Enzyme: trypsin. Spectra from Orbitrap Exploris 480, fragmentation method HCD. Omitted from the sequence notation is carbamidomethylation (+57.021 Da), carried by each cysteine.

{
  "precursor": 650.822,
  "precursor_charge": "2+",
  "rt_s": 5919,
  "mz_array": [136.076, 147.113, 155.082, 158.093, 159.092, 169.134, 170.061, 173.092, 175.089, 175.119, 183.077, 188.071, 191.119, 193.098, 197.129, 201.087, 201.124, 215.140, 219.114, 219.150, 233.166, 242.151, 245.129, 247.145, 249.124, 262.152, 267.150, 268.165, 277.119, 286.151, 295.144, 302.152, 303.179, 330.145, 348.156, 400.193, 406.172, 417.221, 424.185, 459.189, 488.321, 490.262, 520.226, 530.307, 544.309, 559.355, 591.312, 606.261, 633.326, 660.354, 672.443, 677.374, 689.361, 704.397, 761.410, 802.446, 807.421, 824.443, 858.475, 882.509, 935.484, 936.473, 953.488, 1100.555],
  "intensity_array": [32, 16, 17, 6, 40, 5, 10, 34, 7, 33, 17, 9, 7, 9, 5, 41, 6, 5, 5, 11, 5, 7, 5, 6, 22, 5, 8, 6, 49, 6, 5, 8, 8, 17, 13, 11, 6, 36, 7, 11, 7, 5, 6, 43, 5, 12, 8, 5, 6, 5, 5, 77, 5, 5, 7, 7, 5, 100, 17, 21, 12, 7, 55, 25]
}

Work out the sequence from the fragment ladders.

The precursor ion (m/z 650.822, charge 2+) has a neutral mass of 1299.629 Da.

y series read C-terminus first; origin at water plus a proton (19.018):
y1 175.119: +156.101 = R
y2 303.179: +128.060 = Q
y3 417.221: +114.042 = N
y4 530.307: +113.086 = L/I
y5 677.374: +147.067 = F
y6 824.443: +147.069 = F
y7 953.488: +129.045 = E
y8 1100.555: +147.067 = F
Whole peptide (MH+) minus the last y ion: 200.08 = perhaps A + E (order unknown)

b ions read from the N-terminal end; the starting point is a proton (1.007):
b2 201.087: +200.080 = perhaps A + E (order unknown)
b3 348.156: +147.069 = F

These steps get as far as <gap 200.080>FEFFLNQR, leaving the gaps open. Mass does not tell L from I, so L stands for either.

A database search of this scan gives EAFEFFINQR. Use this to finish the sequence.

EA accounts for the 200.080 gap (calc. 200.080).
Whole peptide: calculated 1299.625 Da, measured 1299.629.

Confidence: almost certain, 99%
Fragment matches:
158.093: y1-NH3
173.092: a2
175.119: y1
183.077: b2-H2O
191.119: internal AF-CO
201.087: b2
219.114: internal AF
249.124: internal FE-CO
267.150: internal FF-CO
277.119: internal FE
286.151: y2-NH3
295.144: internal FF
303.179: y2
330.145: b3-H2O
348.156: b3
400.193: y3-NH3
417.221: y3
424.185: internal FEF
459.189: b4-H2O
530.307: y4
606.261: b5-H2O
660.354: y5-NH3
677.374: y5
807.421: y6-NH3
824.443: y6
935.484: y7-H2O
953.488: y7
1100.555: y8